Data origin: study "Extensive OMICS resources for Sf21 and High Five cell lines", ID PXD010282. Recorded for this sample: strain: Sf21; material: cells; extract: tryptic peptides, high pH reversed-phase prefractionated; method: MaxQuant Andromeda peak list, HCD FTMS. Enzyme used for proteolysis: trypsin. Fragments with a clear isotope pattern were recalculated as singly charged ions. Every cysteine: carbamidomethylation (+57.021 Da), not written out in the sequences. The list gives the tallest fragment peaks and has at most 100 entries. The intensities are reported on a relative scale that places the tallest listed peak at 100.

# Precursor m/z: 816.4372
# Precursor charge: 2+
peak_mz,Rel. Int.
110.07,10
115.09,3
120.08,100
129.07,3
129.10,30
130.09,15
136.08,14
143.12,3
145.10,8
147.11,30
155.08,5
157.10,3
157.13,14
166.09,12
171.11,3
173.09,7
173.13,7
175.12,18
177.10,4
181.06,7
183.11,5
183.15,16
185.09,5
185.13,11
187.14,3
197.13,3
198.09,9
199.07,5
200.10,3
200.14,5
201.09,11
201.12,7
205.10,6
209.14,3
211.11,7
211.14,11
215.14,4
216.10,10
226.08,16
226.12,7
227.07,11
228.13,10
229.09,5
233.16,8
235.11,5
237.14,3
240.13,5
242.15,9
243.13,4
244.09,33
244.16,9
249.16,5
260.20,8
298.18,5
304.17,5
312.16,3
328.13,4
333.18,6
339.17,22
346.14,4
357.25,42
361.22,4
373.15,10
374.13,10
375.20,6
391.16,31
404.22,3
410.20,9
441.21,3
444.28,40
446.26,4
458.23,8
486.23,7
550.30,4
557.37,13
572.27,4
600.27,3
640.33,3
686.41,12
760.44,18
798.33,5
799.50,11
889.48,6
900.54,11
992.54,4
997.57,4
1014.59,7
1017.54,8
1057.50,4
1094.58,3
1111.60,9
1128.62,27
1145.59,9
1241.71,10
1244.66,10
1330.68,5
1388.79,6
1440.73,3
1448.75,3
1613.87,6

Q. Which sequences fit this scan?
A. QDFLNNTLEISPIK
How sure: almost certain, 99%

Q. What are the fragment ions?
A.
* 147.11 = y1
* 260.20 = y2
* 357.25 = y3
* 444.28 = y4
* 557.37 = y5
* 686.41 = y6
* 799.50 = y7
* 900.54 = y8
* 1014.59 = y9
* 1128.62 = y10
* 1241.71 = y11
* 1388.79 = y12
* 244.09 = b2
* 391.16 = b3
* 129.10 = y1-H2O
* 130.09 = y1-NH3
* 1111.60 = y10-NH3
* 226.08 = b2-H2O
* 227.07 = b2-NH3
* 373.15 = b3-H2O
* 374.13 = b3-NH3
* 486.23 = b4-H2O
* 600.27 = b5-H2O
* 1057.50 = b9-H2O
* 216.10 = a2
* 157.10 = int SP-CO
* 173.13 = int IS-CO
* 183.11 = int IS-H2O
* 183.15 = int PI-CO
* 185.09 = int SP
* 187.14 = int TL-CO
* 197.13 = int TL-H2O
* 200.14 = int LN-CO
* 201.12 = int IS
* 211.14 = int PI
* 215.14 = int TL
* 228.13 = int LN
* 229.09 = int NN
* 243.13 = int LE
* 298.18 = int ISP
* 375.20 = int FLN
* 120.08 = F immonium

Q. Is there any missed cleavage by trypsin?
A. No.

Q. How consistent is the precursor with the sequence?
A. Calculated m/z: 816.4356; error: +2.0 ppm.